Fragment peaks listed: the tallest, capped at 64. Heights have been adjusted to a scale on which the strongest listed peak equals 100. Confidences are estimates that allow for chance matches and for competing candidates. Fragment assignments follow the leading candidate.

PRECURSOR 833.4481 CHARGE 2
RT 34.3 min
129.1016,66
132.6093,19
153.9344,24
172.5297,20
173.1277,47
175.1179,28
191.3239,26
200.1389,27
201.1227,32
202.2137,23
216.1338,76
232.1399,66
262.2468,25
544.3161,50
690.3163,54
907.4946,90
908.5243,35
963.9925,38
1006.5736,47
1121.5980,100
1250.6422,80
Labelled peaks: y1 175.1179, y5 544.3161, y8 907.4946, y9 1006.5736, y10 1121.5980, y11 1250.6422, b2 201.1227, a2 173.1277, int(SK) 216.1338
Plausible peptides:
1. SISKEDVTYVANLAR: confident
Calculated monoisotopic mass: 1664.8733 Da | Precursor error: +5.0 ppm | Share of listed intensity explained: 57% | Taxon: Pseudoramibacter alactolyticus | Neutral mass: 1664.882 Da

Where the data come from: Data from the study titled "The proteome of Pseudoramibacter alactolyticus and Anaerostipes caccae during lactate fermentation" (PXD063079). Species listed for the study: Anaerostipes caccae and Pseudoramibacter alactolyticus. Sample details: material: cells; time: mid-exponential phase. Digestion of the proteins employed trypsin. The mass spectrometer used was Q Exactive, with HCD as the fragmentation method.